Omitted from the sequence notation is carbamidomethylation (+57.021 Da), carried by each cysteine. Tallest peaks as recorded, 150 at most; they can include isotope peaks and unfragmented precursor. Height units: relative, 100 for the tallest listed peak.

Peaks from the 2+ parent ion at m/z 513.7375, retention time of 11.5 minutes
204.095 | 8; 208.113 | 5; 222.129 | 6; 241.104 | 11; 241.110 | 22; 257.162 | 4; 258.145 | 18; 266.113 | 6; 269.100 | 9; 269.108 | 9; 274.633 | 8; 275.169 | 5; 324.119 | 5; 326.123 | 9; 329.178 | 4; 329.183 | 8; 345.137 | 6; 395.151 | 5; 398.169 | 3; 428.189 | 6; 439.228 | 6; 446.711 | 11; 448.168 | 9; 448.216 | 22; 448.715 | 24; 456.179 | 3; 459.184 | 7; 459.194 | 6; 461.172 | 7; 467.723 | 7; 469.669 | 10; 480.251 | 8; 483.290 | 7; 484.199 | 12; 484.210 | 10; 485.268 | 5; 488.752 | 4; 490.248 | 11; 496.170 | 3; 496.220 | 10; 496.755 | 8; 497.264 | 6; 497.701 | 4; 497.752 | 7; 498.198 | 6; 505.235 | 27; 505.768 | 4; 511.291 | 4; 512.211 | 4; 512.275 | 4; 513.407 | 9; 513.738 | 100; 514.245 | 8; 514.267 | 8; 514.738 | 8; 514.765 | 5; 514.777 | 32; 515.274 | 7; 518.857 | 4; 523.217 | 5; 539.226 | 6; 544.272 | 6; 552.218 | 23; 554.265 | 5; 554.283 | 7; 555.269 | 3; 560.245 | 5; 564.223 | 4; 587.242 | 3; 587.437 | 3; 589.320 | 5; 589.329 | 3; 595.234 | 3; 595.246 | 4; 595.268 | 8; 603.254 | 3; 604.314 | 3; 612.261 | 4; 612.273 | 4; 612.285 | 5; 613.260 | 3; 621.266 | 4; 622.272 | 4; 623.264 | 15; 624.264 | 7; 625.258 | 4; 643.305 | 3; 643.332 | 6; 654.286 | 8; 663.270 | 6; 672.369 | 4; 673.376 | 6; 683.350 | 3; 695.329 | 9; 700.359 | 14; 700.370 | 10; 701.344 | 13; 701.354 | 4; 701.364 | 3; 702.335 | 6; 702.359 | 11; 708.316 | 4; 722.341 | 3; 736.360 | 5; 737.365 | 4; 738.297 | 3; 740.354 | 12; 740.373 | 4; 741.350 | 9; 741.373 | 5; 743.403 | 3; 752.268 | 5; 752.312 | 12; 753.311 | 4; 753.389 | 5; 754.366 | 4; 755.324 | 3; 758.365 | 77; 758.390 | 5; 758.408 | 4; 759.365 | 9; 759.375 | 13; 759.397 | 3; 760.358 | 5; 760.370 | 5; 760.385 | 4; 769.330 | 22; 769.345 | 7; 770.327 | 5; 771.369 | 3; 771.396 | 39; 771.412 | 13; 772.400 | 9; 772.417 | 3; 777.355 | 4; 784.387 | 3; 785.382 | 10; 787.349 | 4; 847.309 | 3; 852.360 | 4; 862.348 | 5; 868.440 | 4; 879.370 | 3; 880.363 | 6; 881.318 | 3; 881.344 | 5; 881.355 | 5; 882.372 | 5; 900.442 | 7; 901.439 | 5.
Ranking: {"MHGPEAEQK": 0.99}
Molecular formula: C42H67N13O15S
Theoretical neutral mass: 1025.4600 Da
Share of listed intensity explained: 33%
Bonds covered: 7 of 8
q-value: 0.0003
Organism: Candidatus Lokiarchaeum
Precursor neutral mass: 1025.460 Da
Fragment annotation: precursor++ 513.74 | y7 758.37 | y8++ 13C 448.72 | b5 552.22 | a2 241.11 | y8++ 448.22 | y2-NH3 258.15 | b6 623.26 | y6 701.34 | b7 752.31 | y7-H2O 740.35 | b2 269.11 | y7 13C 759.37 | b3 326.12 | a6 595.27 | b6 13C 624.26 | b8 880.36 | y2 275.17 | b8-H2O 862.35 | a8 852.36 | b7 13C 753.31 | y2-H2O 257.16

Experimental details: The sample comes from Candidatus Lokiarchaeum ossiferum. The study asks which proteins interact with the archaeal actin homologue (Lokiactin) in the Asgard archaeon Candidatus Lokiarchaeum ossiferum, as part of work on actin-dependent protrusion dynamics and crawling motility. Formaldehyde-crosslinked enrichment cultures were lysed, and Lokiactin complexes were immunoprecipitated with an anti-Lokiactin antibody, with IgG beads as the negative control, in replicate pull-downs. Experimental condition: material: formaldehyde-crosslinked cell lysate; treatment: anti-Lokiactin antibody pull-down; extract: immunoprecipitation, on-bead digest. The proteins had been digested by trypsin. Recorded on timsTOF HT.